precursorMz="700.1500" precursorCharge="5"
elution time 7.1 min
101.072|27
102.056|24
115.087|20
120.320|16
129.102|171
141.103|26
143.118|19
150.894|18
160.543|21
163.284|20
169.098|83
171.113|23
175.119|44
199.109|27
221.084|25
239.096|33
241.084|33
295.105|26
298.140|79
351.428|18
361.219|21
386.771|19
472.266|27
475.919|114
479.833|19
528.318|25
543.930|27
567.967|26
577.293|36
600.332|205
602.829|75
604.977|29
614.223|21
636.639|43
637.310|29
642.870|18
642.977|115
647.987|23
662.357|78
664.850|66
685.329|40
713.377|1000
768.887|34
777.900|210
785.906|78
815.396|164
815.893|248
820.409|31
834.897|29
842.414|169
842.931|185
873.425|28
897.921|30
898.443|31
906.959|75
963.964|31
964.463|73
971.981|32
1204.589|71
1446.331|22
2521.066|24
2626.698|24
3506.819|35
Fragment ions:
175.119  y1
361.219  y3
577.293  y5
600.332  y11²⁺
664.850  y12²⁺
713.377  y13²⁺
475.919  y13³⁺
777.900  y14²⁺
842.414  y15²⁺
963.964  y17²⁺
642.977  y17³⁺
528.318  b5
472.266  b9²⁺
785.906  b15²⁺
842.931  b16²⁺
971.981  b18²⁺
768.887  y14-H2O²⁺
898.443  b17-H2O²⁺
141.103  int PA-CO
169.098  int PA
171.113  int TP-CO
199.109  int TP
298.140  int PEA
101.072  imm(Q)
102.056  imm(E)
Proposed sequence: KATQVGEKTPKDESANQ(+0.98)EEPEARVPAQSESVR, 0.60; alternatively KATQVGEKTPKDESANQEEPEARVPAQSESVR as its M+1 isotope, 0.20; alternatively KATQVGEKTPKDESAN(+0.98)QEEPEARVPAQSESVR, 0.10
Protein match: Vasodilator-stimulated phosphoprotein (VASP, P50552)
Taxon: Homo sapiens
Neutral mass: 3495.714 Da

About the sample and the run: Source organism: Homo sapiens. Experimental condition: material: peripheral blood mononuclear cells; treatment: inflammatory stimulation plus dexamethasone; extract: cytoplasmic proteins. Proteins were digested with trypsin. The technique used to fragment the peptides was HCD.